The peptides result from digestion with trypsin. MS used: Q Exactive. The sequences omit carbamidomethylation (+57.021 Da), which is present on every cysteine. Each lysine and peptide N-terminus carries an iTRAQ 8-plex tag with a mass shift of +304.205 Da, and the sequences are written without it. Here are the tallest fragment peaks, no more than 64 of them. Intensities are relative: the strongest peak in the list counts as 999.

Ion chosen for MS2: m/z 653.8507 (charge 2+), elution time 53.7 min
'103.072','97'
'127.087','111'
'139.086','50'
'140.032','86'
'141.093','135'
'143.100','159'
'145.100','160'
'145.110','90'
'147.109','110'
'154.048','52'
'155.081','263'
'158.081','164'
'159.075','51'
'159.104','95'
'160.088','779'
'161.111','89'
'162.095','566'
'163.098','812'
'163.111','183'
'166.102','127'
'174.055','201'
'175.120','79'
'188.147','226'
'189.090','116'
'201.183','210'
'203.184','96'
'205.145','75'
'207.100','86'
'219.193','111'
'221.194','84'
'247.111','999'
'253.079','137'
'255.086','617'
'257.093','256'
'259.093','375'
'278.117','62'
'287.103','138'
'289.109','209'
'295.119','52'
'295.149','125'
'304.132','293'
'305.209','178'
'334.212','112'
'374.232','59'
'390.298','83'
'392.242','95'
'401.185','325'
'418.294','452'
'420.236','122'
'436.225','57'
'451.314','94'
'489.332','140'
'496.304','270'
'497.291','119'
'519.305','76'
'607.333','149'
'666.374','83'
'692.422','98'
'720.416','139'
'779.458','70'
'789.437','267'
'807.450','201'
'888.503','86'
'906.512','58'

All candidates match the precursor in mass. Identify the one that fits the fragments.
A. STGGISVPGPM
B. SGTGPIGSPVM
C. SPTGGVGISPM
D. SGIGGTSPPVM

Option: A; peptide: STGGISVPGPM. Matches among the b and y ions: 8 for A, 2 for B, 2 for C and 1 for D.

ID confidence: very strong
Peaks accounted for: 247.111 (y2) | 304.132 (y3) | 305.209 (tag ion) | 392.242 (b1) | 401.185 (y4) | 607.333 (b4) | 692.422 (a5) | 720.416 (b5) | 779.458 (a6) | 789.437 (b6-H2O) | 807.450 (b6) | 888.503 (b7-H2O) | 906.512 (b7)